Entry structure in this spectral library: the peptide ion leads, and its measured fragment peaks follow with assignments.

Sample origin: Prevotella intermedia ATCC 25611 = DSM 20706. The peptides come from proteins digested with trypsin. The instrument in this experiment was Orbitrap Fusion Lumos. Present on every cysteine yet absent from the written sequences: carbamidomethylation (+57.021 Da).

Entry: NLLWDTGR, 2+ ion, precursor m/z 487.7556
79.306/0.02
82.049/0.02
84.080/0.05
84.771/0.02
86.096/0.42 imm(L/I)
88.039/0.06 imm(D)
90.041/0.02
97.065/0.03
110.071/0.05
118.086/0.02
120.080/0.12
129.102/0.18
130.086/0.06
136.076/0.03
141.102/0.06
147.113/0.24
155.118/0.04
158.118/0.03
159.231/0.02
163.551/0.02
168.838/0.03
175.119/0.05 y1
183.113/0.14
183.149/0.06
199.180/0.24 internal LL-CO
200.139/0.86 a2
211.144/0.03
222.354/0.02
226.119/0.05
227.176/0.15 internal LL
228.134/0.24 b2
244.129/0.09
245.114/0.07
253.964/0.02
262.140/1.00
282.182/0.04
301.130/0.04
302.005/0.02
323.207/0.02 b3-H2O
333.188/0.40 y3
341.218/0.14 b3
342.203/0.15
366.172/0.02
375.224/0.33
418.210/0.03
435.728/0.07
448.216/0.19 y4
448.247/0.04
469.237/0.03
479.241/0.04 precursor-NH3^2
555.156/0.03
634.295/0.73 y5
747.379/0.63 y6
870.449/0.10
Reliability: confident

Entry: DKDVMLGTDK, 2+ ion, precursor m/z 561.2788
84.080/0.08 imm(K-NH3)
129.102/0.67 y1-H2O
130.086/0.05 y1-NH3
139.087/0.02
147.113/0.12 y1
184.108/0.08
187.108/0.01 internal DV-CO
198.124/0.05
199.108/0.05
209.092/0.21
215.103/0.02 internal DV
226.119/0.39 b2-H2O
227.103/0.07 b2-NH3
231.116/0.01 internal VM
243.098/0.02
244.129/0.23 b2
254.114/0.02
262.140/0.13 y2
272.124/0.07
323.135/0.02
324.119/0.02
341.146/0.13 b3-H2O
342.129/0.02 b3-NH3
343.198/0.02 internal KDV
345.177/0.01 y3-H2O
346.143/0.08 internal DVM
359.156/0.29 b3
363.188/0.08 y3
371.193/0.06
384.188/0.02
387.188/0.04 internal LGTD
402.199/0.07 y4-H2O
420.209/0.34 y4
430.230/0.05 a4
440.214/0.03 b4-H2O
441.199/0.01 b4-NH3
458.225/0.12 b4
494.759/0.02 y9-H2O^2
495.254/0.06 y9-NH3^2
502.233/0.01
503.766/0.24 y9^2
508.758/0.11
513.266/0.03
515.283/0.04 y5-H2O
516.249/0.02
518.228/0.03
533.293/0.32 y5
543.269/0.02
543.763/0.04
552.274/0.14 precursor-H2O^2
589.265/0.05 b5
617.298/0.02
646.323/0.03 y6-H2O
664.334/0.51 y6
702.349/0.05 b6
745.392/0.03 y7-H2O
759.372/0.01 b7
763.402/0.41 y7
799.503/0.04
842.408/0.02 b8-H2O
860.418/0.09 b8
878.429/1.00 y8
957.435/0.02 b9-H2O
975.445/0.03 b9
Reliability: confident

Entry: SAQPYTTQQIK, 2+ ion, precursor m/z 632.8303
101.071/0.42 imm(Q)
110.071/0.01
129.102/0.07 y1-H2O
130.086/0.03 y1-NH3
131.081/0.17 a2
136.075/0.07 imm(Y)
141.066/0.02 b2-H2O
147.113/0.07 y1
159.076/0.23 b2
175.118/0.02
176.103/0.08
178.248/0.01
181.097/0.02
186.087/0.02
199.071/0.01
200.103/0.03 internal AQ
209.092/0.02
211.107/0.01
217.081/0.05
233.128/0.05 internal PY-CO
260.197/0.02 y2
261.123/0.05 internal PY
271.129/0.04
287.135/0.08 b3
344.160/0.02 internal PYT-H2O
346.125/0.03
362.169/0.02 internal PYT
370.246/0.02 y3-H2O
388.256/0.02 y3
400.172/0.05
432.236/0.01 y7-H2O^2
469.194/0.02
471.253/0.02 internal TQQI
473.204/0.02
480.762/0.06 y8-H2O^2
487.200/0.03
489.767/0.15 y8^2
499.288/0.02 y4-NH3
516.315/0.04 y4
527.280/0.02
538.233/0.02
544.791/0.22 y9-H2O^2
567.267/0.02
573.269/0.02
591.278/0.02 internal PYTTQ
598.238/0.02
600.340/0.02 y5-NH3
615.310/0.02
617.362/0.13 y5
682.390/0.02
701.327/0.02
718.410/0.19 y6
719.336/0.08 internal PYTTQQ
804.422/0.02
829.385/0.02
832.419/0.09
881.473/0.13 y7
906.469/0.02
943.476/0.01
960.509/0.03 y8-H2O
961.500/0.04 y8-NH3
978.525/1.00 y8
1024.492/0.03
1089.555/0.06 y9-NH3
Reliability: confident

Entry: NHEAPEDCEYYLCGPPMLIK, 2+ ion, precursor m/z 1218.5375
110.071/0.09 imm(H)
129.102/0.04 y1-H2O
136.076/0.07 imm(Y)
147.113/0.08 y1
178.245/0.12
207.088/0.04
224.115/0.06 a2
235.083/0.37 b2-NH3
252.109/1.00 b2
252.134/0.05 internal GPP
260.197/0.08 y2
267.109/0.06 internal HE
320.136/0.06 internal HEA-H2O
326.154/0.08 internal PPM
338.146/0.04 internal HEA
342.130/0.07 internal PED
342.185/0.06 internal PML
346.115/0.08
348.130/0.04
363.142/0.12 b3-H2O
364.125/0.23 b3-NH3
366.141/0.18
373.281/0.08 y3
381.152/0.82 b3
383.175/0.04 internal GPPM
411.243/0.05
435.163/0.17 b4-NH3
439.237/0.13 internal PPML
452.189/0.42 b4
496.260/0.08
552.322/0.09 internal PPMLI
601.374/0.09 y5
609.345/0.06
623.231/0.04 b10^2
631.203/0.08 internal PEDCE
656.287/0.07
698.427/0.41 y6
705.261/0.04
755.449/0.27 y7
769.373/0.05
793.310/0.05 b7
794.267/0.09 internal PEDCEY
915.479/0.26 y8
957.330/0.08
1028.564/0.15 y9
1065.361/0.04 b9-NH3
1070.409/0.04
1082.385/0.08 b9
1162.519/0.04
1191.621/0.10 y10
1245.445/0.07 b10
1246.450/0.07 b10+i
1354.679/0.08 y11
1408.518/0.06 b11
1409.515/0.07 b11+i
1521.588/0.05 b12
1522.600/0.05 b12+i
1635.765/0.04
1643.752/0.05 y13
1644.757/0.09 y13+i
1738.643/0.05 b14
1739.648/0.06 b14+i
1984.875/0.13 y16
1985.884/0.26 y16+i
Reliability: confident